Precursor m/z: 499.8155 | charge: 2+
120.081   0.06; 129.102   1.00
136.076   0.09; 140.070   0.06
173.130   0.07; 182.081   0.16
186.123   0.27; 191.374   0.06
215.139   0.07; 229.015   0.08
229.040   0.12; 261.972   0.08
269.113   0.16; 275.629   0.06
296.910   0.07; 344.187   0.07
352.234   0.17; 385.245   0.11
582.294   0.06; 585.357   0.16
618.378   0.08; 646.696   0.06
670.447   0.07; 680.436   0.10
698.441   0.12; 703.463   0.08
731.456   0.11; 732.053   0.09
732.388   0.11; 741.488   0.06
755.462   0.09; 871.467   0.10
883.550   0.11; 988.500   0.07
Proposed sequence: KELTLLGKP [99%]
Mods: none
Elemental formula: C46H83N11O13
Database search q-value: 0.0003
Observed mass: 997.616 Da
Marked peaks:
120.081   0.06 unassigned; 129.102   1.00 unassigned
136.076   0.09 unassigned; 140.070   0.06 unassigned
173.130   0.07 unassigned; 182.081   0.16 unassigned
186.123   0.27 unassigned; 191.374   0.06 unassigned
215.139   0.07 unassigned; 229.015   0.08 unassigned
229.040   0.12 unassigned; 261.972   0.08 unassigned
269.113   0.16 unassigned; 275.629   0.06 unassigned
296.910   0.07 unassigned; 344.187   0.07 unassigned
352.234   0.17 unassigned; 385.245   0.11 unassigned
582.294   0.06 unassigned; 585.357   0.16 b_5
618.378   0.08 unassigned; 646.696   0.06 unassigned
670.447   0.07 a_6; 680.436   0.10 b_6-H2O
698.441   0.12 b_6; 703.463   0.08 unassigned
731.456   0.11 unassigned; 732.053   0.09 unassigned
732.388   0.11 unassigned; 741.488   0.06 y_7
755.462   0.09 b_7; 871.467   0.10 unassigned
883.550   0.11 b_8; 988.500   0.07 unassigned

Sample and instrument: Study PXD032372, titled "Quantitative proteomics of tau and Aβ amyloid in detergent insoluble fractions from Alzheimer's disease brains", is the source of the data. The sample under study is from Homo sapiens. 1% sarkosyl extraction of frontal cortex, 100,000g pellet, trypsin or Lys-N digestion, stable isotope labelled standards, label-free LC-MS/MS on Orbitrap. Sample conditions: material: frontal cortex; clinical group: Alzheimer's disease. The peptides result from digestion with Lys-N. Fragmentation was carried out by HCD, with Orbitrap Eclipse as the instrument.